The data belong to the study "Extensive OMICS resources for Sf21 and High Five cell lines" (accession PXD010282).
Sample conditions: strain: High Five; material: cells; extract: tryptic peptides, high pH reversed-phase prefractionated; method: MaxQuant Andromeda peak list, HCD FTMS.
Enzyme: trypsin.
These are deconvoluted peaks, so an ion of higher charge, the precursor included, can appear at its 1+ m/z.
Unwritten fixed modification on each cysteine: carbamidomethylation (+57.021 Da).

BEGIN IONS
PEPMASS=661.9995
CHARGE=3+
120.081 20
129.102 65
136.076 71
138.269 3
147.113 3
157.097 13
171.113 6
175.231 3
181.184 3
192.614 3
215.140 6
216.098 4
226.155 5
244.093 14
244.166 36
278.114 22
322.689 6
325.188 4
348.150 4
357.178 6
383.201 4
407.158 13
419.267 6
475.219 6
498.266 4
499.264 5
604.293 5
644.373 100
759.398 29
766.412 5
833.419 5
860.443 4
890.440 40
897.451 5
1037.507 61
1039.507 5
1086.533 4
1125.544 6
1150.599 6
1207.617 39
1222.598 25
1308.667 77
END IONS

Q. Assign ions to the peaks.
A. y1 +K = 147.11; y4 +SGK = 419.27; y6 +PQ = 644.37; y6++ = 322.69; y7 +D = 759.40; y8 +M = 890.44; y9 +F = 1037.51; y10 +L = 1150.60; y11 +G = 1207.62; y12 +T = 1308.67; b2 +GV = 157.10; a2 = 129.10; int. GL = 171.11; int. IT = 215.14; int. QS = 216.10; int. NE = 244.09; int. YN = 278.11; int. NEI = 357.18; int. YNE = 407.16; int. PQSGK = 498.27; Imm-F = 120.08; Imm-Y = 136.08

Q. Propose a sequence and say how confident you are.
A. GVYNEITGLFMDPQSGKK 99%

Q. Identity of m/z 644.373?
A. The peak at m/z 644.373 comes from y6, that is, the last 6 residues (PQSGKK), charge 1+.

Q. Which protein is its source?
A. Uncharacterized protein LOC118277469 isoform X1 (LOC118277469, A0A9R0EX24, Spodoptera frugiperda), residues 4685 to 4702; it is shared, with other genes numbering 2.

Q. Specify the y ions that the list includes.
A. y1, y4, y6, y7, y8, y9, y10, y11 and y12.